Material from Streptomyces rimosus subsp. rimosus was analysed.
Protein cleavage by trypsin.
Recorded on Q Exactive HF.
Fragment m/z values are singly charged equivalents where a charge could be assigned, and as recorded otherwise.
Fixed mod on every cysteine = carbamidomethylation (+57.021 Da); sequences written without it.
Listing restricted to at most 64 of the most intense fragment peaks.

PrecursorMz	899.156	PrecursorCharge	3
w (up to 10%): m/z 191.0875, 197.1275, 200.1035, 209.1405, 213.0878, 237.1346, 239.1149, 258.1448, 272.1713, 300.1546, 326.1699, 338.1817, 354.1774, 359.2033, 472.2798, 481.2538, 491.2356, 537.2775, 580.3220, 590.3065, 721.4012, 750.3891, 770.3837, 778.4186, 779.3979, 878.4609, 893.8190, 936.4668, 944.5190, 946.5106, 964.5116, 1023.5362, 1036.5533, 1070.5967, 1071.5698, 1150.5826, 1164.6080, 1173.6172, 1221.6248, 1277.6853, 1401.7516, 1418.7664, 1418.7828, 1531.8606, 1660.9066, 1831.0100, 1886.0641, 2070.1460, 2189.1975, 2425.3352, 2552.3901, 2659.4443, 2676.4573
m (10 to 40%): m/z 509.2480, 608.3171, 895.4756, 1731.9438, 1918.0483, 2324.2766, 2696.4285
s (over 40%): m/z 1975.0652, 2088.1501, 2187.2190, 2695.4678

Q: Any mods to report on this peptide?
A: None.

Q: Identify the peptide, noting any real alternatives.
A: AAGATHVLGSVAELPALLEGPRPERPS [near certain, 99%]

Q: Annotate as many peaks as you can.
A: 359.2033 = y3; 895.4756 = y8; 1418.7828 = y13; 1531.8606 = y14; 1660.9066 = y15; 1731.9438 = y16; 1831.0100 = y17; 1918.0483 = y18; 1975.0652 = y19; 2088.1501 = y20; 2187.2190 = y21; 2324.2766 = y22; 2425.3352 = y23; 200.1035 = b3; 509.2480 = b6; 608.3171 = b7; 721.4012 = b8; 778.4186 = b9; 1164.6080 = b13; 1277.6853 = b14; 1401.7516 = y13-NH3; 2070.1460 = y20-H2O; 354.1774 = b5-H2O; 491.2356 = b6-H2O; 590.3065 = b7-H2O; 946.5106 = b11-H2O; 481.2538 = a6; 580.3220 = a7; 2695.4678 = precursor; 209.1405 = internal-HV-CO; 237.1346 = internal-HV; 239.1149 = internal-TH; 258.1448 = internal-LGS; 300.1546 = internal-VAE; 338.1817 = internal-THV